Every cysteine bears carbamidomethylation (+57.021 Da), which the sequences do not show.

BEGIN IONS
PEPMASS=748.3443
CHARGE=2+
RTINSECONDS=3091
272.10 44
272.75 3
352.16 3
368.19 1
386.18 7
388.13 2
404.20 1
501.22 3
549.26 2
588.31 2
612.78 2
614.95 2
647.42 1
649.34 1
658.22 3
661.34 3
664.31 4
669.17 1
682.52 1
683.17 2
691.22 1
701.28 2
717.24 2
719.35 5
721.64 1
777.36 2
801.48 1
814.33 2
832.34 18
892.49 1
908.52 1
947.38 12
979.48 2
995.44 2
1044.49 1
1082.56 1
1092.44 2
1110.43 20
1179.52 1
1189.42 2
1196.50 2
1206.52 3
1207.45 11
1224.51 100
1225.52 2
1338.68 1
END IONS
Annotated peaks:
y2+: 272.10
y3+: 386.18
b4+: 501.22
y4+: 549.26
b11++: 661.34
y5+: 664.31
b6+: 719.35
y6+: 777.36
b7+: 832.34
b8+: 947.38
y8+: 995.44
b9-H2O+: 1092.44
b9+: 1110.43
a10+: 1196.50
b10-H2O+: 1206.52
b10-NH3+: 1207.45
b10+: 1224.51
b10+ isotope: 1225.52
Peptide matches:
#1 YSHISMLDYNPR | 0.90
Chemical formula: C66H98N18O20S
Calculated monoisotopic mass: 1494.6925 Da
Matched intensity: 85%
Cleavages seen: 7 of 11
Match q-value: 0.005
Observed mass: 1494.674 Da
Cleavage: one end was not made by the enzyme
Residues the ladder does not order: Y1-I4, S5-M6

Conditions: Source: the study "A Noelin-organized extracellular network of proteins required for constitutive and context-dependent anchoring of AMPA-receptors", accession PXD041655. Organisms in this study: Mus musculus and Rattus norvegicus. Experimental condition: method: Orbitrap Elite, nanoLC-MS/MS, CID top-10, positive; genotype: wild type; treatment: affinity purification with anti-His-tag antibody. The proteins were cleaved with trypsin. Fragmentation was carried out by CID. MS2 resolution: low (0.5 m/z tolerance).